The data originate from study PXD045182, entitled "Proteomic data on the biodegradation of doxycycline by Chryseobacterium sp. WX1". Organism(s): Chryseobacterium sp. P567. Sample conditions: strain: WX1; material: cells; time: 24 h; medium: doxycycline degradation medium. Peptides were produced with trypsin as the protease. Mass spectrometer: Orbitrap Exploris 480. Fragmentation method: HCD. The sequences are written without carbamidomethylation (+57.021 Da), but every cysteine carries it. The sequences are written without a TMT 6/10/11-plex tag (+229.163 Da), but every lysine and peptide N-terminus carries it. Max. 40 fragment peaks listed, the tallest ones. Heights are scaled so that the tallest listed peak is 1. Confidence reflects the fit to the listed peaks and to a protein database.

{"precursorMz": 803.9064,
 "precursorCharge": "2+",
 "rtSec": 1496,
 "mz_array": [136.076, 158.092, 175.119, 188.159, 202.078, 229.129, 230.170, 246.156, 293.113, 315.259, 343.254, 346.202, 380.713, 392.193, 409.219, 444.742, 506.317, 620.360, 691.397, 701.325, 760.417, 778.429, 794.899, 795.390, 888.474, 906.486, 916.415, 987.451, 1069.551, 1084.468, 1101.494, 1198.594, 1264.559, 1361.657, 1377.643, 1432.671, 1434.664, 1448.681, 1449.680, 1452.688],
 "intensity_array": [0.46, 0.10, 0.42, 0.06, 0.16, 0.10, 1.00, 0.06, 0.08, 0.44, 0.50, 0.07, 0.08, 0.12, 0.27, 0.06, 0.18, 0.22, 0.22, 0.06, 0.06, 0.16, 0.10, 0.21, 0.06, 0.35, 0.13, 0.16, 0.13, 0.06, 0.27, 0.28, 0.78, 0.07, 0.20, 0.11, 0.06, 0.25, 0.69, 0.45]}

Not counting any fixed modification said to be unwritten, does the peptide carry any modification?
No modification to report.

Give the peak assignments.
{"y1": 175.119, "y2": 246.156, "y3": 409.219, "y5": 701.325, "y7": 916.415, "y8": 987.451, "y9": 1101.494, "y10": 1264.559, "b1": 343.254, "b2": 506.317, "b3": 620.360, "b4": 691.397, "b5": 778.429, "b6": 906.486, "b7": 1069.551, "b8": 1198.594, "b9": 1361.657, "y1-NH3": 158.092, "y2-NH3": 229.129, "y3-NH3": 392.193, "y9-NH3": 1084.468, "b5-H2O": 760.417, "b6-H2O": 888.474, "a1": 315.259, "precursor-H2O 2+": 794.899, "precursor-NH3 2+": 795.390, "internal YE": 293.113, "immonium Y": 136.076, "whole tag": 230.170}

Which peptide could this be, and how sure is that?
IYNASQYEYAR [very high]

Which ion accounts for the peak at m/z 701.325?
mz=701.325; ion=y5; description=the last 5 residues (YEYAR), charge 1+

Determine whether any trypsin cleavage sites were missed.
Missed cleavages: none.

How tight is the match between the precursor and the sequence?
The deviation from the calculated m/z of 803.9068 is -0.5 ppm.

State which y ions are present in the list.
y1, y2, y3, y5, y7, y8, y9 and y10.